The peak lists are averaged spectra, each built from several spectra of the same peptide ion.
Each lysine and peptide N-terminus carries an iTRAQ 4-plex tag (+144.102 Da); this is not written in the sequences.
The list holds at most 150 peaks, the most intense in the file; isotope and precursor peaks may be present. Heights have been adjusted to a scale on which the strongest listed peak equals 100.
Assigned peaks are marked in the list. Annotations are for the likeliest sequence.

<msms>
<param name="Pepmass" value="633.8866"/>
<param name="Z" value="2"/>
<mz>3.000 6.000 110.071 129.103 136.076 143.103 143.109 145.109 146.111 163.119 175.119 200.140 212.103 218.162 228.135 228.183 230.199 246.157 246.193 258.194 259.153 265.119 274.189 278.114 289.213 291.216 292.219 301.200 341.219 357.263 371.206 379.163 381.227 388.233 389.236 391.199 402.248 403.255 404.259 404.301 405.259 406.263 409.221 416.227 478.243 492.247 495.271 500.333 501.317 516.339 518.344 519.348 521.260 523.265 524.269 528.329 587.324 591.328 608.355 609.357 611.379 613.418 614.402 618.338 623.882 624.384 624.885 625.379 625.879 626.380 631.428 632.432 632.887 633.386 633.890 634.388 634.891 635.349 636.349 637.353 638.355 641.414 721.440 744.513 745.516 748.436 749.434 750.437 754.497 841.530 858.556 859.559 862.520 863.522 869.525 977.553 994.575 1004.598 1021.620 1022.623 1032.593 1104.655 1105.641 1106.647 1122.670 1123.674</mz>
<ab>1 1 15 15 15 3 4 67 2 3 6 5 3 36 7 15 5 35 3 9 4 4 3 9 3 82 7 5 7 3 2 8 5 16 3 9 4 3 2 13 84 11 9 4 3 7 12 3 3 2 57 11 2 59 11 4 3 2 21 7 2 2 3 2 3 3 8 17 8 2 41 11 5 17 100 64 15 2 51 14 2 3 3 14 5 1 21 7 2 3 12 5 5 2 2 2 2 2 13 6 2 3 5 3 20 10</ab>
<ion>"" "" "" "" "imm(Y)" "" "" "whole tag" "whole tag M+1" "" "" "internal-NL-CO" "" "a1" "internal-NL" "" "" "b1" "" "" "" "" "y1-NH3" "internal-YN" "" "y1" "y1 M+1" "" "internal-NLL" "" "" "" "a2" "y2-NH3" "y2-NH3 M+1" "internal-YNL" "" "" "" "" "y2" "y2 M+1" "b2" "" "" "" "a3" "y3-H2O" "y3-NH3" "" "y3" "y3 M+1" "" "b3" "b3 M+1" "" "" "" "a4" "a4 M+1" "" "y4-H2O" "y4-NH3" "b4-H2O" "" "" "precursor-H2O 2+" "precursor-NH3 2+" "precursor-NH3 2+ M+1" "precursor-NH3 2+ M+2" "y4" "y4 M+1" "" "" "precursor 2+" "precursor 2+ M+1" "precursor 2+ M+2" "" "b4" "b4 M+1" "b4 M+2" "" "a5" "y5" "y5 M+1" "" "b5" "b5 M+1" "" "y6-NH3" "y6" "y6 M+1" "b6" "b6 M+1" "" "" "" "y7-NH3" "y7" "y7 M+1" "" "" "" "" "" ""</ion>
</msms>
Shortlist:
- TYNLLINK (confidence 0.99)
Modifications: only the fixed ones | Monoisotopic mass: 1265.7587 Da | Bond coverage: 7 of 7

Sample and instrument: Source species: Plasmodium falciparum. Spectra were acquired by HCD fragmentation.